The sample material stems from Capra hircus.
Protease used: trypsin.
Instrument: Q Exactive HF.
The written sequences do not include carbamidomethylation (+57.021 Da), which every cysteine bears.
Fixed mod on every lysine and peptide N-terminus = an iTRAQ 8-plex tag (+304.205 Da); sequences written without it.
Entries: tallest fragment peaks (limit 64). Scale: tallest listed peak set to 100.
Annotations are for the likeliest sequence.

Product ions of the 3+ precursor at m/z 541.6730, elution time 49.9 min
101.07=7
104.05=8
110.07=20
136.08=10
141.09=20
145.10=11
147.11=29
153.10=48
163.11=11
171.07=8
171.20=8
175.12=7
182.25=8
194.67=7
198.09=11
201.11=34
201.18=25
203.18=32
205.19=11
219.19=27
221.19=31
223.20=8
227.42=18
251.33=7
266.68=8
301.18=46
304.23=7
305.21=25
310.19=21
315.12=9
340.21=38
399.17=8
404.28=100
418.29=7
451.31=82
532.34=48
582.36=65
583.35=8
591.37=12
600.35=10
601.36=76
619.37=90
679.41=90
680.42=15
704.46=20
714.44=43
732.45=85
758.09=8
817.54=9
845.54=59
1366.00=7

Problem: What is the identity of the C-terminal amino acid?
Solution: K, that is, lysine.

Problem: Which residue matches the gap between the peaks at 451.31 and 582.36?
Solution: A difference of 131.05 is observed; it matches methionine (M), residue mass 131.04.

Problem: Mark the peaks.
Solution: y1+ (451.31), y2+ (582.36), y3+ (679.41), y3++ (340.21), b1+ (404.28), b2+ (532.34), b3+ (619.37), b4+ (732.45), b5+ (845.54), b3-H2O+ (601.36), b4-H2O+ (714.44), a3+ (591.37), a4+ (704.46), a5+ (817.54), Q immonium (101.07), M immonium (104.05), tag ion (305.21)

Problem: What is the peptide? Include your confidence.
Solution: VQSLLVPMK
Assignment confidence: 0.99

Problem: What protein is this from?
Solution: Nuclear pore complex protein Nup214 (A0A8C2NSA9), residues 70 to 78 (other genes whose proteins hold it: 5).

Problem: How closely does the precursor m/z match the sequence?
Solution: Error -4.9 ppm vs. calculated m/z 541.6756.